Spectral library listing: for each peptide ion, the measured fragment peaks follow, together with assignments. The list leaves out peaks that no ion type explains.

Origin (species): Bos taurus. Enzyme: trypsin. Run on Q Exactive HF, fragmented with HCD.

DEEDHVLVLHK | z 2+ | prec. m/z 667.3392
110.071 : 999 = H immonium
129.102 : 159 = y1-18
147.113 : 289 = y1
217.080 : 199 = a2
245.075 : 204 = b2
266.162 : 219 = y2-18
284.171 : 422 = y2
598.209 : 168 = a5
609.404 : 186 = y5
626.202 : 354 = b5
708.474 : 143 = y6
725.267 : 409 = b6
838.358 : 402 = b7
937.427 : 391 = b8
1050.503 : 283 = b9
Estimated confidence: 0.99